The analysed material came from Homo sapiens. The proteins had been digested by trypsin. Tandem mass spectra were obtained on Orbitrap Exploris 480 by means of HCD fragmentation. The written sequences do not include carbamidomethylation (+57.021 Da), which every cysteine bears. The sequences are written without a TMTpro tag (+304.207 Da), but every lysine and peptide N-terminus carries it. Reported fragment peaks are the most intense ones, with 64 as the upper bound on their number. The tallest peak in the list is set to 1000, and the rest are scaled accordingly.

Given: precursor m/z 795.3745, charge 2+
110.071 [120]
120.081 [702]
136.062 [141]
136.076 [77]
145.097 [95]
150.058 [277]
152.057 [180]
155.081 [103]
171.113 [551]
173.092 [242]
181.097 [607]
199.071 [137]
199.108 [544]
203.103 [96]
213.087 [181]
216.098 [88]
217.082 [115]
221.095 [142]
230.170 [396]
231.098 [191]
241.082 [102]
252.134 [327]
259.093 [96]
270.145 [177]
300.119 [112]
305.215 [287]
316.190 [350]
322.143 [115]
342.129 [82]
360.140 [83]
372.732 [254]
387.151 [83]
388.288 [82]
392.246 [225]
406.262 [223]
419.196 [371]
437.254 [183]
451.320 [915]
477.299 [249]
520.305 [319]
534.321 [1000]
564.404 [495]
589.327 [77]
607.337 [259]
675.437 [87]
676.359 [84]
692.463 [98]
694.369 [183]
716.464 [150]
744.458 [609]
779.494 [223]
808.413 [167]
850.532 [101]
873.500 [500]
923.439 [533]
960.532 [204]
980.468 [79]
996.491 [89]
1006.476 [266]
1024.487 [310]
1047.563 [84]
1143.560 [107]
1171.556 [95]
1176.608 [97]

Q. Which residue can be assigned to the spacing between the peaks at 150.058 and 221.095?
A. Gap of 71.037 observed, consistent with residue mass 71.037 for alanine (A).

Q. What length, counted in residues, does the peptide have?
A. It has 12 residues.

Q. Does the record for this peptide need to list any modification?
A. Nope.

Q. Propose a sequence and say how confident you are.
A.
1. SQSSNDTFPTAM 0.99

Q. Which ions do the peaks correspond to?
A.
120.081: Imm-F
150.058: y1
221.095: y2
252.134: internal-PTA-H2O
270.145: internal-PTA
305.215: cleaved tag
322.143: y3
392.246: b1
419.196: y4
520.305: b2
589.327: b3-H2O
607.337: b3
676.359: b4-H2O
694.369: b4
808.413: b5
923.439: b6
996.491: a7
1006.476: b7-H2O
1024.487: b7
1143.560: a8
1171.556: b8

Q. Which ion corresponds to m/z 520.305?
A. m/z 520.305 is assigned as b2, that is, the first 2 residues (SQ), charge 1+.